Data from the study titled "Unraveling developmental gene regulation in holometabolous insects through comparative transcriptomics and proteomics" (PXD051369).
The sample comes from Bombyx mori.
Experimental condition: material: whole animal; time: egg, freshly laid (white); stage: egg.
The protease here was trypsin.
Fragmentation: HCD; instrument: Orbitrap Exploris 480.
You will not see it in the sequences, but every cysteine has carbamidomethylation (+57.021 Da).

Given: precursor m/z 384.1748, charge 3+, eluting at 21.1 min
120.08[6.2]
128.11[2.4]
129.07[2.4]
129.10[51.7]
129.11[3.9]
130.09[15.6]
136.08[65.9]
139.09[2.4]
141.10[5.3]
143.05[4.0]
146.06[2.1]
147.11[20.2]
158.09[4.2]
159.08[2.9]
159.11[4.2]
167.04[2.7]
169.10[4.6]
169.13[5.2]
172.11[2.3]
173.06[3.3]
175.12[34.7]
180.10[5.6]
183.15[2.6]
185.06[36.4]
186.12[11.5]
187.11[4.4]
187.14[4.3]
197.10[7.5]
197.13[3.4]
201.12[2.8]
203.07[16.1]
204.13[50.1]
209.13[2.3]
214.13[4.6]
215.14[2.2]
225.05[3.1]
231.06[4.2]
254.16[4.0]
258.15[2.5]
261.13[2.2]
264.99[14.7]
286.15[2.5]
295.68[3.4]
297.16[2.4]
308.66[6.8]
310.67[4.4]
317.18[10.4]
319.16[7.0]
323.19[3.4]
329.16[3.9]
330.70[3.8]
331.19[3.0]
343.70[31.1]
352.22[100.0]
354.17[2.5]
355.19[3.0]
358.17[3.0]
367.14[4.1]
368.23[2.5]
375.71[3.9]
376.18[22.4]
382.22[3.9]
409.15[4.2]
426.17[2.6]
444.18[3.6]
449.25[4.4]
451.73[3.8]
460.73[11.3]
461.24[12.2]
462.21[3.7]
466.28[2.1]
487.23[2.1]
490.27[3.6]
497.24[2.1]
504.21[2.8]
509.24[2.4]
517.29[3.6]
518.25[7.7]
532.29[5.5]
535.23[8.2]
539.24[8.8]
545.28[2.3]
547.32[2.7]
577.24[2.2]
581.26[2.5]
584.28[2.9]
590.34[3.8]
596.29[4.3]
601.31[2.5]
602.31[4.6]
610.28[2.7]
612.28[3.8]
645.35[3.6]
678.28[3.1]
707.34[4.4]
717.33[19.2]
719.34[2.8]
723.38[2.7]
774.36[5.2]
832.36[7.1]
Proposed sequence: DDGRPAYGDGK
Assignment confidence: 99%
PTMs: none | Theoretical neutral mass: 1149.5051 Da | Error: -2.2 ppm | Intensity explained: 43% | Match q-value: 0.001 | Termini: one end was not made by the enzyme | Order not shown by the fragments: G3-R4
Annotated peaks:
129.10 → y1-18
129.11 → R immonium
130.09 → y1-17
136.08 → Y immonium
147.11 → y1
186.12 → y2-18
187.11 → y2-17
203.07 → a2
204.13 → y2
231.06 → b2
319.16 → y3
329.16 → int(DGR)
354.17 → y7(2+)
358.17 → y4-18
376.18 → y4
382.22 → int(GRPA)
426.17 → b4-18
444.18 → b4
451.73 → y9-18(2+)
460.73 → y9(2+)
461.24 → y9(2+) iso1
504.21 → int(PAYGD)
509.24 → y10-18(2+)
518.25 → y10(2+)
539.24 → y5
584.28 → a6
610.28 → y6
612.28 → b6
707.34 → y7
832.36 → b8